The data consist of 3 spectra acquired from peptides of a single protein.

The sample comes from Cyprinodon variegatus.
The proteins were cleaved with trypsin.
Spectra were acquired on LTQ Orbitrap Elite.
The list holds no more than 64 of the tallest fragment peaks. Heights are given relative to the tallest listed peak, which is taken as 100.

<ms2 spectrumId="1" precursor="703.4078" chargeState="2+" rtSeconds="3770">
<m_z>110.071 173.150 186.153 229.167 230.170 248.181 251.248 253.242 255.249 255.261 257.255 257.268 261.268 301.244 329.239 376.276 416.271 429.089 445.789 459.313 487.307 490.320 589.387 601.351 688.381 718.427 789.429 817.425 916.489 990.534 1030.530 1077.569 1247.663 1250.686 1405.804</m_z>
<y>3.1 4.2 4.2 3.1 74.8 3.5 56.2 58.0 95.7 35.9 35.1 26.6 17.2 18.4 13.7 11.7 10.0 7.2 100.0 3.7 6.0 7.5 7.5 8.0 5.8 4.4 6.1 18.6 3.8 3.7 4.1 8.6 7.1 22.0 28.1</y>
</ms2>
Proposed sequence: [TMT6plex]-VSANSEVNK[TMT6plex]
Est. probability: 0.99
Fragment ions: 376.276 = y1; 490.320 = y2; 589.387 = y3; 718.427 = y4; 990.534 = y7; 1077.569 = y8; 329.239 = b1; 416.271 = b2; 487.307 = b3; 601.351 = b4; 688.381 = b5; 817.425 = b6; 916.489 = b7; 1030.530 = b8; 301.244 = a1; 459.313 = a3; 789.429 = a6; 1405.804 = precursor; 230.170 = whole tag

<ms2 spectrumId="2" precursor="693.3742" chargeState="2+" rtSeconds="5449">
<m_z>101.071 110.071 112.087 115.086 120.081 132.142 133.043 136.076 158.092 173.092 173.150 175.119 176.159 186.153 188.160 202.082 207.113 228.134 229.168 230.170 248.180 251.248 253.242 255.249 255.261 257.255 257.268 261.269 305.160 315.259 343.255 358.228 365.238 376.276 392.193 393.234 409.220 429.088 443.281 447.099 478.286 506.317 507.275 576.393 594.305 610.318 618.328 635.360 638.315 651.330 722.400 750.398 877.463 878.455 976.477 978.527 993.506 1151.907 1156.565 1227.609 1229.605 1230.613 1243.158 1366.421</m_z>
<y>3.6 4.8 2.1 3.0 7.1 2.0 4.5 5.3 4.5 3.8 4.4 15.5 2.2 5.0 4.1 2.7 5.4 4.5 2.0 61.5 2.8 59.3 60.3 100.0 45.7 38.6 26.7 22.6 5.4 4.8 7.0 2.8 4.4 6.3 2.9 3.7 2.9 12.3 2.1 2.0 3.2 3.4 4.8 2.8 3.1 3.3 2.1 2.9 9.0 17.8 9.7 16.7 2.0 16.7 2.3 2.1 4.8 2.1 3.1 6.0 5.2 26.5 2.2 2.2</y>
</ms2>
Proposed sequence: [TMT6plex]-YNSGVQVSFR
Est. probability: 0.99
Fragment ions: 175.119 = y1; 409.220 = y3; 993.506 = y9; 393.234 = b1; 507.275 = b2; 594.305 = b3; 651.330 = b4; 750.398 = b5; 878.455 = b6; 158.092 = y1-NH3; 305.160 = y2-NH3; 392.193 = y3-NH3; 976.477 = y9-NH3; 365.238 = a1; 722.400 = a5; 101.071 = Imm-Q; 112.087 = Imm-R-NH3; 120.081 = Imm-F; 136.076 = Imm-Y; 230.170 = whole tag

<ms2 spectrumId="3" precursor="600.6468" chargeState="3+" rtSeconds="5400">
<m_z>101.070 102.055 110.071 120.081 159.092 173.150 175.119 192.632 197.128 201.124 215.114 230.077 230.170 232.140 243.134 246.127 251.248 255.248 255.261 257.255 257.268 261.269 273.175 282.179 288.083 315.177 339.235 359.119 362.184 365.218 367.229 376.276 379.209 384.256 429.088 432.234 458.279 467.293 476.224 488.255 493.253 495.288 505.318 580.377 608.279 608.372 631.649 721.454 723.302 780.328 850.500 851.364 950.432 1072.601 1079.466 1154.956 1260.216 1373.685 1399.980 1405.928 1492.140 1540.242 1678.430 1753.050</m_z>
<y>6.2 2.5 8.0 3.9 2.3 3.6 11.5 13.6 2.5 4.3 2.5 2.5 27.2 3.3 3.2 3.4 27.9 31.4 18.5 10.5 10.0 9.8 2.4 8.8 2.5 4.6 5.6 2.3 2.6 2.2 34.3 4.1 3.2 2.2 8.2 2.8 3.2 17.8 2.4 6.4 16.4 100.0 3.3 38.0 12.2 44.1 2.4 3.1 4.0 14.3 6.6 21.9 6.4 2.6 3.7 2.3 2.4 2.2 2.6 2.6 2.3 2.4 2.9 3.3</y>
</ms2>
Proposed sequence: [TMT6plex]-HQIIEVAGDDNFGR
Est. probability: 0.99
Fragment ions: 175.119 = y1; 232.140 = y2; 379.209 = y3; 493.253 = y4; 608.279 = y5; 723.302 = y6; 780.328 = y7; 851.364 = y8; 950.432 = y9; 1079.466 = y10; 367.229 = b1; 495.288 = b2; 608.372 = b3; 721.454 = b4; 850.500 = b5; 215.114 = y2-NH3; 362.184 = y3-NH3; 476.224 = y4-NH3; 339.235 = a1; 467.293 = a2; 580.377 = a3; 230.077 = int(DN); 243.134 = int(IE); 288.083 = int(GDD); 359.119 = int(AGDD); 101.070 = Imm-Q; 102.055 = Imm-E; 110.071 = Imm-H; 120.081 = Imm-F; 230.170 = whole tag

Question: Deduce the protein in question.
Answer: Rho GTPase-activating protein 1-like (A0A3Q2CZL5).

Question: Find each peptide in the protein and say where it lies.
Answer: HQIIEVAGDDNFGR (67-80), YNSGVQVSFR (294-303), VSANSEVNK (375-383).

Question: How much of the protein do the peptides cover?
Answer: They cover 33 of 429 residues (8%).